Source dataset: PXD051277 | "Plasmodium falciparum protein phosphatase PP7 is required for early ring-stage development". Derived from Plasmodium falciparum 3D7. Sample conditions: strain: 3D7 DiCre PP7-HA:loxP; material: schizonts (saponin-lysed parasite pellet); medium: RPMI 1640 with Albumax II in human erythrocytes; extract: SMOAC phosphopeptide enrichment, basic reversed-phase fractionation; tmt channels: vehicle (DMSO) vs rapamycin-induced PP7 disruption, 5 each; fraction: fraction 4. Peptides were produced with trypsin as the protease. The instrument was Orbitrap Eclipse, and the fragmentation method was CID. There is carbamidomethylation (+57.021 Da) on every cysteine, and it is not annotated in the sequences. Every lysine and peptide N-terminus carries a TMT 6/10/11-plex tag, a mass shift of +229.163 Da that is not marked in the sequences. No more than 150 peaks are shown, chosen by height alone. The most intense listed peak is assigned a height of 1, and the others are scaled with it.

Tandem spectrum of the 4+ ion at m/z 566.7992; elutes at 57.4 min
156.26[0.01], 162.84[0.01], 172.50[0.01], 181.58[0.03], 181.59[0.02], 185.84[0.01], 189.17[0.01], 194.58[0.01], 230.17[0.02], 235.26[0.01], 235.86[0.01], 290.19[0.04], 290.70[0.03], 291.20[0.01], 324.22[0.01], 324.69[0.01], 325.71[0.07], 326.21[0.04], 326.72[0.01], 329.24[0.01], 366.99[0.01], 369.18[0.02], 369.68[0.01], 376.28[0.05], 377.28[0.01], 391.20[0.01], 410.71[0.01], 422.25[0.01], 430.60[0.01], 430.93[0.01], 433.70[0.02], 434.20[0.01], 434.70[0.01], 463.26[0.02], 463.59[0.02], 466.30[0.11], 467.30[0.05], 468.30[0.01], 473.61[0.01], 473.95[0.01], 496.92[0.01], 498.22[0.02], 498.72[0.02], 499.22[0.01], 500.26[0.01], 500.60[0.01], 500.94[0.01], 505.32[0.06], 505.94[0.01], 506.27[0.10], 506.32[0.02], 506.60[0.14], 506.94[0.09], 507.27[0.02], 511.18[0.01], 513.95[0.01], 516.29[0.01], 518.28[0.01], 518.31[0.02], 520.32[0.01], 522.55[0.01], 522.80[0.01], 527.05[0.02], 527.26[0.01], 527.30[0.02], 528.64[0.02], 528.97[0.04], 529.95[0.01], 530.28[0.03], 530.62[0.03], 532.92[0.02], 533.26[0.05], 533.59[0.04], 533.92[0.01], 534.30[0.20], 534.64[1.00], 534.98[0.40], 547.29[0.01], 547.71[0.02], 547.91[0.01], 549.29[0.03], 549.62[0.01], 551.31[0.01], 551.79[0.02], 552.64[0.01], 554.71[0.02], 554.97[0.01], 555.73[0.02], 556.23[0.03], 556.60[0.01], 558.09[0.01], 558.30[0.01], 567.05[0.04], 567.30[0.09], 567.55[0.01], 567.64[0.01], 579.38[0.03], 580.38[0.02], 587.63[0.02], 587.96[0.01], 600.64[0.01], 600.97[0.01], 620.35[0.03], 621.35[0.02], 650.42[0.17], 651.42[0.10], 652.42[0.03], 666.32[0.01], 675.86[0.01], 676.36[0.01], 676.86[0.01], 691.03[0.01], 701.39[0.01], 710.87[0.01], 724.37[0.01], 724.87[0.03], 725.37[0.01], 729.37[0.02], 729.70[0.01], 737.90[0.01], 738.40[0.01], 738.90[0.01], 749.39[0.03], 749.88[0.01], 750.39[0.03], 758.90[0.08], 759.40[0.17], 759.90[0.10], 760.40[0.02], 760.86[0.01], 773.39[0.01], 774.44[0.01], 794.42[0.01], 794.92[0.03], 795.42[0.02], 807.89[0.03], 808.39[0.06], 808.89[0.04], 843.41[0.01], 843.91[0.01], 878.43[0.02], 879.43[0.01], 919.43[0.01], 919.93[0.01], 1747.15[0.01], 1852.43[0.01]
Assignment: VHIAPS[Phospho]KDEEDEK
Probability correct: 99%
Also possible: n/a
Modifications: phosphorylation on S6
Explained intensity: 23%
Protein match: U3 small nucleolar RNA-associated protein 7, putative (PF3D7_0722600, Q8IBM7)
Taxon: Plasmodium falciparum
Observed mass: 2263.168 Da
Stretches of unproven order: P5-S6, K7-D8
Fragment matches: intact tag 230.17; b_3++ 290.19; b_3++ isotope 290.70; b_3++ 2nd isotope 291.20; b_4++ 325.71; b_4++ isotope 326.21; b_4++ 2nd isotope 326.72; b_1+ 329.24; y_1+ 376.28; y_1+ isotope 377.28; b_2+ 466.30; b_2+ isotope 467.30; b_2+ 2nd isotope 468.30; y_2+ 505.32; b_9+++ 505.94; y_2+ isotope 506.32; b_3+ 579.38; b_3+ isotope 580.38; y_3+ 620.35; y_3+ isotope 621.35; b_4+ 650.42; b_4+ isotope 651.42; b_4+ 2nd isotope 652.42; y_7++ 675.86; y_7++ isotope 676.36; y_7++ 2nd isotope 676.86; y_4+ 749.39; y_9-H3PO4++ 758.90; y_10-H3PO4++ 794.42; y_9++ 807.89; y_10++ 843.41; y_10++ isotope 843.91; y_5+ 878.43; y_5+ isotope 879.43